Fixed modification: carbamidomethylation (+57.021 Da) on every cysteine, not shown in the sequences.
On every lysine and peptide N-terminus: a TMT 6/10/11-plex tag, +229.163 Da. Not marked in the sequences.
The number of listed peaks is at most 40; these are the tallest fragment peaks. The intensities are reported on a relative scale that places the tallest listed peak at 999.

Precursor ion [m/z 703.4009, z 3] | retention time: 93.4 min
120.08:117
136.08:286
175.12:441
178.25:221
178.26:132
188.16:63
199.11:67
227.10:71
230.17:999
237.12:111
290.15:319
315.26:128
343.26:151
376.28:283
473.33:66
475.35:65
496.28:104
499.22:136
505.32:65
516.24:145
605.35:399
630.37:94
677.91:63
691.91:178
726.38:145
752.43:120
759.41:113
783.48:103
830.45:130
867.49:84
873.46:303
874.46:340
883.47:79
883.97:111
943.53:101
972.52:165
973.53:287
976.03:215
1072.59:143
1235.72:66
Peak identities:
- intact tag, 230.17
- y1+, 175.12
- b3+, 605.35
- y2+, 290.15
- Imm-Y, 136.08
- b8++, 691.91
- b1+, 343.26
- y6+, 726.38
- y4+, 516.24
- y4-NH3+, 499.22
- a1+, 315.26
- y11++, 752.43
- Imm-F, 120.08
- y13++ iso1, 883.97
- b5+, 867.49
- y13++, 883.47
- PE internal, 227.10
- PE-CO internal, 199.11
Peptide: IFDVYTGKPIPEDR (prob. 99%)
PTMs: only the fixed ones | Chemical formula: C92[13C]8H156N20[15N]2O27 | Theoretical neutral mass: 2107.1719 Da | Mass error: +4.2 ppm | Intensity explained: 55% | Cleavages seen: 7 of 13 | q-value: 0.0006 | Protein: Phenylalanine--tRNA ligase beta subunit (pheT, B8G0L9) | Residues: 746-759 | Species: Desulfitobacterium hafniense | Neutral mass: 2107.181 Da | Termini: one end was not made by the enzyme | Order taken from the database: F2-D3, V4-Y5, T6-K8, P9-I10, P11-E12

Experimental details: Species of origin: Desulfitobacterium hafniense DCB-2. Sample conditions: strain: DCB-2; material: cells; extract: OFF-Gel peptide fraction; fraction: 02. The digest was prepared with trypsin. Tandem mass spectra were obtained on Orbitrap Fusion Lumos by means of HCD fragmentation.